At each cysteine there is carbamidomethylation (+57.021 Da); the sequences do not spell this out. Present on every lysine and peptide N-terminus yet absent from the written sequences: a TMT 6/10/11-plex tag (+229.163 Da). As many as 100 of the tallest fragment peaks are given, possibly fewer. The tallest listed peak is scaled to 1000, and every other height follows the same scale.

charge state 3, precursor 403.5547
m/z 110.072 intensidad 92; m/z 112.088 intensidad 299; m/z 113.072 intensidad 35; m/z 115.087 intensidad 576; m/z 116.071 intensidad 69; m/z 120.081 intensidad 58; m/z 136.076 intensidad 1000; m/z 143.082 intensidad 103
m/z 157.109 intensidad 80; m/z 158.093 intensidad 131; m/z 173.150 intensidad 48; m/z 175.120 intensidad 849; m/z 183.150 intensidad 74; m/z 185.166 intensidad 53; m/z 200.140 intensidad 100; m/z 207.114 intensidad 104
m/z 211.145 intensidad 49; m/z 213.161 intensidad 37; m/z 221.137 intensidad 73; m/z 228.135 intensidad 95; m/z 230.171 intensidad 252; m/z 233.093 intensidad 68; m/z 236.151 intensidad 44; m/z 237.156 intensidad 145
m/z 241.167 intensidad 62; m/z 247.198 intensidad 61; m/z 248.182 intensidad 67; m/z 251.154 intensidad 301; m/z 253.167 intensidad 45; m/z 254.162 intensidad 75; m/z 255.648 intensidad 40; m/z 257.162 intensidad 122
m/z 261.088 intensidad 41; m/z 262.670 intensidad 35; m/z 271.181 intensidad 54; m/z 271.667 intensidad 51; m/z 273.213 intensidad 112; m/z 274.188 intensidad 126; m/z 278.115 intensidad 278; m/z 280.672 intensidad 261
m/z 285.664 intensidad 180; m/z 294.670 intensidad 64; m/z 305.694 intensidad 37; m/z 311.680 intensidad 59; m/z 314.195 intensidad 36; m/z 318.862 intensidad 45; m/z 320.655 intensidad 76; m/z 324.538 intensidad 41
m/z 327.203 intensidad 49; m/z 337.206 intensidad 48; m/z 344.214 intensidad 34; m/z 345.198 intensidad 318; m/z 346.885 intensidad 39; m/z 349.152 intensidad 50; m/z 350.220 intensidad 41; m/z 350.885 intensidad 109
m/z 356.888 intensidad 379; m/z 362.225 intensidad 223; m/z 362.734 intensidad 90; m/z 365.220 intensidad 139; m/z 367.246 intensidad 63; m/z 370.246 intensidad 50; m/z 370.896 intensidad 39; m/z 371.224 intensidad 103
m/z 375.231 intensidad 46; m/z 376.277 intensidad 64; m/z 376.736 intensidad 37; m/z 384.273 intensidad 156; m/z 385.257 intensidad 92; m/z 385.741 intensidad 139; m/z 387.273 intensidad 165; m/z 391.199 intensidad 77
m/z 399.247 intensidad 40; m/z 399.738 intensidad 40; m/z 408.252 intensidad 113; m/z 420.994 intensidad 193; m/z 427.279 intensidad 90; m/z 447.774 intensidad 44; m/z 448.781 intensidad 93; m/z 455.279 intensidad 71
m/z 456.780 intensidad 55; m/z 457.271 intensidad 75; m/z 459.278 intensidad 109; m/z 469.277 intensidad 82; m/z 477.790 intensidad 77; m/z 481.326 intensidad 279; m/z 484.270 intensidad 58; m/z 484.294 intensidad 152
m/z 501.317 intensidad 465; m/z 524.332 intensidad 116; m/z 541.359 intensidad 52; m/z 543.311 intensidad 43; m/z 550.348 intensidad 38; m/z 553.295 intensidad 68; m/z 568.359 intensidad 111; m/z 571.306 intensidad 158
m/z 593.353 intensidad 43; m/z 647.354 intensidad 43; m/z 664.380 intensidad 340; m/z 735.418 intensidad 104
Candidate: DRRPVT[Phospho]R
ID confidence: moderate, 75%
Runners-up: none of these (very weak, 25%)
Neutral mass: 1207.642 Da
Fragment assignments: y1 = 175.120; b1 = 345.198; b2^2+ = 251.154; y1-H2O = 157.109; y1-NH3 = 158.093; y5-H3PO4^2+ = 305.694; b2-NH3 = 484.270; prec-H3PO4^3+ = 370.896; imm(R-NH3) = 112.088; cleaved tag = 230.171

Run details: The sample was sourced from Mus musculus. Experimental condition: strain: C57BL/6J; material: pancreatic islets.